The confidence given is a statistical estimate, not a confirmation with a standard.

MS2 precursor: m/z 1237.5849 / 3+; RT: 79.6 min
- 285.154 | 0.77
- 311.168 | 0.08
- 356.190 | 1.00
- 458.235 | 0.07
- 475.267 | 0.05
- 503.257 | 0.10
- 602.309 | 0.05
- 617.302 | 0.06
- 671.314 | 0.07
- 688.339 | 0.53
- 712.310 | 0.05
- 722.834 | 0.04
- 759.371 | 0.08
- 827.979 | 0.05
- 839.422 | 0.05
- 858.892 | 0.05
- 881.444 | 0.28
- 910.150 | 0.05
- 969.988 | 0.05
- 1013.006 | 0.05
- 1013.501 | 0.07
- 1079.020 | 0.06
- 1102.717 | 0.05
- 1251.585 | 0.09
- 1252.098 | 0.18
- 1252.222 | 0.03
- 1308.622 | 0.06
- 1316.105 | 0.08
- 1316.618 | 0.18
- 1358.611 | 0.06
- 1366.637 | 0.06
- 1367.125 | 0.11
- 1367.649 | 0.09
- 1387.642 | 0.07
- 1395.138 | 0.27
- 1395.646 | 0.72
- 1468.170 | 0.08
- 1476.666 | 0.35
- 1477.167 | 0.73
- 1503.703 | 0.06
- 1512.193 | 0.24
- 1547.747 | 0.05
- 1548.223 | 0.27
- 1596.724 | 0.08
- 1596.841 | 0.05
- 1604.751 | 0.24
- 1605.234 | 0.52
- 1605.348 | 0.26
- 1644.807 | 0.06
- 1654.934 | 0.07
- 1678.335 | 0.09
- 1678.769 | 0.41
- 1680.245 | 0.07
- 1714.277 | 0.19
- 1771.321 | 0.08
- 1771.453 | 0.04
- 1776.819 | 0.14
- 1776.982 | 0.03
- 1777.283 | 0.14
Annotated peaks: 356.190 b3; 285.154 b2; 1477.167 y25^2 iso1; 1395.646 y24^2 iso1; 688.339 b6; 1476.666 y25^2; 881.444 y7; 1395.138 y24^2; 1604.751 y28^2; 1512.193 y26^2; 503.257 b4; 1251.585 y21^2; 1468.170 y25-NH3^2; 759.371 b7; 1316.105 y22^2; 1013.501 y17^2 iso1; 671.314 b6-NH3; 1503.703 y26-NH3^2; 617.302 b5; 1308.622 y11; 1366.637 y23^2; 1547.747 y27^2; 475.267 a4; 839.422 y14^2; 1013.006 y17^2
Candidate peptides:
- (+57.02)-INAFNAAYGTESC(+57.02)VMSFIVNRPSNEPGFYLER (40%)
- something else (60%)
Neutral mass: 3709.733 Da

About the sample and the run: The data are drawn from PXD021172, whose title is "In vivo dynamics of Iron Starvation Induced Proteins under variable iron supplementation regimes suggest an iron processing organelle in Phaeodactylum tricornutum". The sample material stems from Phaeodactylum tricornutum. Sample details: material: cells. The digesting enzyme was trypsin. Run on Q Exactive Plus.